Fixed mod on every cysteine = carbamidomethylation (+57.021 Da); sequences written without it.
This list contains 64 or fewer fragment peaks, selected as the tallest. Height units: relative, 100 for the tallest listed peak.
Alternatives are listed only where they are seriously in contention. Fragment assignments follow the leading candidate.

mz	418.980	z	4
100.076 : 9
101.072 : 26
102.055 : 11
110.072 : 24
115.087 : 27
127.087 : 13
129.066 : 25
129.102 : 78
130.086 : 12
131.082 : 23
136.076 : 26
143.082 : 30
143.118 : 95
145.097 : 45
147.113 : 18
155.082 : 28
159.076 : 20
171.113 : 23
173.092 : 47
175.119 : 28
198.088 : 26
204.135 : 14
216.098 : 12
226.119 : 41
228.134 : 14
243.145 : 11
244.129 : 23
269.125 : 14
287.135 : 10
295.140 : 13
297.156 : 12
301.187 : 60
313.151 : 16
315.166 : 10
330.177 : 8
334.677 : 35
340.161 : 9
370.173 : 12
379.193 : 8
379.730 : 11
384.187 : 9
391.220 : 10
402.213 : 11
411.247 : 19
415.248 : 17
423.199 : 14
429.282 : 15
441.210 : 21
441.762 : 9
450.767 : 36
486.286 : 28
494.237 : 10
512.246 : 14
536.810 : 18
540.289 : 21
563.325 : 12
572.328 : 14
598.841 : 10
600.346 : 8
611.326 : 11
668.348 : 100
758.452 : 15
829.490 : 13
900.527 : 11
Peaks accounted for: 147.11: y1 +K; 204.14: y2 +G; 301.19: y3 +P; 429.28: y4 +K; 758.45: y7 +SNK; 379.73: y7++; 829.49: y8 +A; 415.25: y8++; 900.53: y9 +A; 450.77: y9++; 486.29: y10++ +A; 536.81: y11++ +T; 572.33: y12++ +A; 129.07: b2 +AG; 216.10: b3 +S; 287.14: b4 +A; 129.10: y1-H2O; 130.09: y1-NH3; 441.76: y9-H2O++; 563.33: y12-H2O++; 598.84: y13-H2O++; 198.09: b3-H2O; 269.13: b4-H2O; 340.16: b5-H2O; 441.21: b6-H2O; 512.25: b7-H2O; 101.07: a2; 226.12: internal AAT-H2O; 244.13: internal AAT; 315.17: internal AATA; 330.18: internal SNK
Match: AGSAATAATAAASNKKPGK
Chance of being right: 99%
Elemental formula: C69H121N23O25 | Bond coverage: 13 of 18 | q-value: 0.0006 | Stretches of unproven order: A1-G2, A5-A7, S13-K15

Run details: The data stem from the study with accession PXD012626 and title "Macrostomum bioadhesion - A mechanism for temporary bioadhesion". Derived from Macrostomum lignano. The sample: strain: DV1. Digestion enzyme: trypsin. The fragmentation method was HCD, and the measurements were made on Q Exactive.